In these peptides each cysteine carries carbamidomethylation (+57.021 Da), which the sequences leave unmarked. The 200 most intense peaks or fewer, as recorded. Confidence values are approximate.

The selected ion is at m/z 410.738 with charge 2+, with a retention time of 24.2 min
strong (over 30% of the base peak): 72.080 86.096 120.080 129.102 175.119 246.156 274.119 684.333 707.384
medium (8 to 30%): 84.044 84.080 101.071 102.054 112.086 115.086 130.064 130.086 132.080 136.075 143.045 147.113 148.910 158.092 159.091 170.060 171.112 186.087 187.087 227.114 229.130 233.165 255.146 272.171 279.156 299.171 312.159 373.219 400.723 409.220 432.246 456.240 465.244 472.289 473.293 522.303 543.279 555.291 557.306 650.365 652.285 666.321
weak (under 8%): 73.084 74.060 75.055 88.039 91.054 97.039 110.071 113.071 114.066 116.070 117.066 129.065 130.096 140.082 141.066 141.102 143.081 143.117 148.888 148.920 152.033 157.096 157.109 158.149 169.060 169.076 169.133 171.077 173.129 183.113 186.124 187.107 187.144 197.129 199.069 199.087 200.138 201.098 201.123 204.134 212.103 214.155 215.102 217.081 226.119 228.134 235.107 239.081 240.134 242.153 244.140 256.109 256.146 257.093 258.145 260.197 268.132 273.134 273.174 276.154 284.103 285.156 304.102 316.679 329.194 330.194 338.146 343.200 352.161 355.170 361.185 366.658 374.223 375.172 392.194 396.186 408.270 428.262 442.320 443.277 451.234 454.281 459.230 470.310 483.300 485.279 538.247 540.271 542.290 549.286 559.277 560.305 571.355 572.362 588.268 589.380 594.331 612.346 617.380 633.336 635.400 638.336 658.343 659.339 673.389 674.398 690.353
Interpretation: LGQLYAR
How sure: 95%
Runners-up: n/a
Modified residues: none | Molecular formula: C37H61N11O10 | Theoretical neutral mass: 819.4603 Da | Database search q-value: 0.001 | Protein's organism: Toxoplasma gondii | Observed mass: 819.461 Da
Peak identities:
imm(Q-NH3) 84.044
imm(L/I) 86.096
imm(Q) 101.071
imm(R-NH3) 112.086
imm(Y) 136.075
a2 143.117
y1-H2O 157.109
y1-NH3 158.092
b2 171.112
y1 175.119
y2-NH3 229.130
y2 246.156
b3 299.171
y3-NH3 392.194
y4 522.303
b5-H2O 557.306
y5-NH3 633.336
y5 650.365
y6-NH3 690.353
y6 707.384

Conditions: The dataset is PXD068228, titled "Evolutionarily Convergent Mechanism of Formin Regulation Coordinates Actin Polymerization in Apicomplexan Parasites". The sample was taken from Toxoplasma gondii ME49. Experimental condition: strain: ME49; extract: in-gel tryptic digest. The protease used was trypsin. Instrument | Orbitrap Eclipse.